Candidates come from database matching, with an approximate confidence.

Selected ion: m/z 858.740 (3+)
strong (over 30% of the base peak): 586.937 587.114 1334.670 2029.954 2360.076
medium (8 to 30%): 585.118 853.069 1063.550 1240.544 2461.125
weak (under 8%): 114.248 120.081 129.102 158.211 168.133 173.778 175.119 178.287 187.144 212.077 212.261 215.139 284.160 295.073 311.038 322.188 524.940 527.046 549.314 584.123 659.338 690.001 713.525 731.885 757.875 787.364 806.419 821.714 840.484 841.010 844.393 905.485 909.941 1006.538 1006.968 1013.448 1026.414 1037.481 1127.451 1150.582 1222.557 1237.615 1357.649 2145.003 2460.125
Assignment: ITSENPDEGFKPSSGTVQELNFR with a sodium ion in place of a proton (+21.982 Da) (unlocalised) (90%)
Matched peaks: 120.08 (imm(F)), 175.12 (y1+), 187.14 (a2+), 215.14 (b2+), 284.16 (b3-H2O+), 322.19 (y2+), 549.31 (y4+), 731.89 (y13++), 787.36 (y21+++), 806.42 (y6+), 853.07 (p-NH3+++), 905.49 (y7+), 1006.54 (y8+), 1006.97 (y18-NH3++), 1013.45 (b19++), 1063.55 (y9+), 1150.58 (y10+), 1237.62 (y11+), 1240.54 (b11+), 1334.67 (y12+), 2029.95 (y18+), 2360.08 (y21+), 2461.13 (y22+)

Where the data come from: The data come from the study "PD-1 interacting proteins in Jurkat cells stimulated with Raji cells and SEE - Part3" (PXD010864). The sample originates from Homo sapiens. Conditions of this sample: strain: Jurkat T cells with Raji B cells; material: cell lysate; extract: Strep-Tactin affinity purification of PD-1 complexes. Digestion was done with trypsin. Spectrometer: Orbitrap Fusion Lumos. Fragment peaks have been charge-reduced to 1+ wherever their charge could be determined.